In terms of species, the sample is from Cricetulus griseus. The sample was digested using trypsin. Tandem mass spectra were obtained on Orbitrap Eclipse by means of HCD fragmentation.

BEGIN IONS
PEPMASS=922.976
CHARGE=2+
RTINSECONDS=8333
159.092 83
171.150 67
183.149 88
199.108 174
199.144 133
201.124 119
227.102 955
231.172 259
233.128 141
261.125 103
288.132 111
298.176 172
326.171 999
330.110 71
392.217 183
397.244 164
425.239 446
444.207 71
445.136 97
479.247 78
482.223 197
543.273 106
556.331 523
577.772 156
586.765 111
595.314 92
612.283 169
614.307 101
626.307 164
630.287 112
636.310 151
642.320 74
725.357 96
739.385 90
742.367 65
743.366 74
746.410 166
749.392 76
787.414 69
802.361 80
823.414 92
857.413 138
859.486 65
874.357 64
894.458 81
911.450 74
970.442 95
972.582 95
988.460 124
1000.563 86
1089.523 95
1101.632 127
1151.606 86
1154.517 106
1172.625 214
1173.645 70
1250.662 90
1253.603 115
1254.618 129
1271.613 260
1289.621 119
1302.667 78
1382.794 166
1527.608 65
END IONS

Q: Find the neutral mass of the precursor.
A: It comes to 1843.937 Da, via (m/z − 1.00728) × 2.

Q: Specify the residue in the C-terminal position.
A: L/I, leucine or isoleucine.

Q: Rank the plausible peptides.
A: TWGADVINMTTVPEVVL (confidence 0.99)

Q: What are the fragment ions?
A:
| m/z | ion |
|---|---|
| 159.092 | W immonium |
| 231.172 | y(2) |
| 288.132 | b(2) |
| 298.176 | internal TVP |
| 326.171 | internal VPE |
| 425.239 | internal VPEV |
| 556.331 | y(5) |
| 612.283 | b(6)-H2O |
| 630.287 | b(6) |
| 725.357 | b(7)-H2O |
| 743.366 | b(7) |
| 857.413 | b(8) |
| 970.442 | b(9)-H2O |
| 988.460 | b(9) |
| 1089.523 | b(10) |
| 1271.613 | b(12)-H2O |
| 1289.621 | b(12) |

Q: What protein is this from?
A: S-methyl-5'-thioadenosine phosphorylase (MTAP, G3I0I7), residues 175 to 191.

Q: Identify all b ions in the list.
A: b2, b6, b7, b8, b9, b10 and b12.